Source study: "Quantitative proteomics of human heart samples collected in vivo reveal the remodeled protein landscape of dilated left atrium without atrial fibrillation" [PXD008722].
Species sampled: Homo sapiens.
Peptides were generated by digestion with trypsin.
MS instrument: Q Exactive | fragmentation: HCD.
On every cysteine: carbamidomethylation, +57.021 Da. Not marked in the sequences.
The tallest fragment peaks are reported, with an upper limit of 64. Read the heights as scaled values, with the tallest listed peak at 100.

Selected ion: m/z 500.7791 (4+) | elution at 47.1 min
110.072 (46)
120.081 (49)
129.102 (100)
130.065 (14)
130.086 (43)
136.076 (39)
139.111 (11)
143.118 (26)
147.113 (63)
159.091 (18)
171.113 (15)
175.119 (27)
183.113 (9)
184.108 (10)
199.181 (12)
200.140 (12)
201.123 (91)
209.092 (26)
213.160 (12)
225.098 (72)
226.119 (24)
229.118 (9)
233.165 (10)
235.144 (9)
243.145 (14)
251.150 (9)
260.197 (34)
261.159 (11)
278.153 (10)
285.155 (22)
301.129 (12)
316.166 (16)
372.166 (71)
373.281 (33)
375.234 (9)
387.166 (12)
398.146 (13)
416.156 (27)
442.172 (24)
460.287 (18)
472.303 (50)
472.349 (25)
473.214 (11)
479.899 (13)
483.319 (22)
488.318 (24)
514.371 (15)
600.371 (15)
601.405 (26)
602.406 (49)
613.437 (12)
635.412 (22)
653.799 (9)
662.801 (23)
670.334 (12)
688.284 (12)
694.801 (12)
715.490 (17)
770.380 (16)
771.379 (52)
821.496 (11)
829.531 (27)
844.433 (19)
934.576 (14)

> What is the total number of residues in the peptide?
16 residues in total.

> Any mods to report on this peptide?
No, nothing to report.

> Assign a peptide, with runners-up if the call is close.
NKSNEDLHKLWYVLLK - firm, 99%

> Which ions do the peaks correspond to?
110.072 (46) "H immonium"
120.081 (49) "?"
129.102 (100) "y1-H2O"
130.065 (14) "?"
130.086 (43) "y1-NH3"
136.076 (39) "Y immonium"
139.111 (11) "?"
143.118 (26) "?"
147.113 (63) "y1"
159.091 (18) "W immonium"
171.113 (15) "?"
175.119 (27) "?"
183.113 (9) "?"
184.108 (10) "?"
199.181 (12) "?"
200.140 (12) "?"
201.123 (91) "?"
209.092 (26) "?"
213.160 (12) "?"
225.098 (72) "?"
226.119 (24) "b2-NH3"
229.118 (9) "?"
233.165 (10) "?"
235.144 (9) "?"
243.145 (14) "b2"
251.150 (9) "?"
260.197 (34) "y2"
261.159 (11) "?"
278.153 (10) "?"
285.155 (22) "?"
301.129 (12) "?"
316.166 (16) "?"
372.166 (71) "?"
373.281 (33) "y3"
375.234 (9) "?"
387.166 (12) "?"
398.146 (13) "?"
416.156 (27) "?"
442.172 (24) "?"
460.287 (18) "?"
472.303 (50) "?"
472.349 (25) "y4"
473.214 (11) "?"
479.899 (13) "?"
483.319 (22) "?"
488.318 (24) "?"
514.371 (15) "?"
600.371 (15) "y9^2"
601.405 (26) "?"
602.406 (49) "?"
613.437 (12) "?"
635.412 (22) "y5"
653.799 (9) "?"
662.801 (23) "?"
670.334 (12) "?"
688.284 (12) "b6"
694.801 (12) "?"
715.490 (17) "?"
770.380 (16) "?"
771.379 (52) "?"
821.496 (11) "y6"
829.531 (27) "?"
844.433 (19) "?"
934.576 (14) "y7"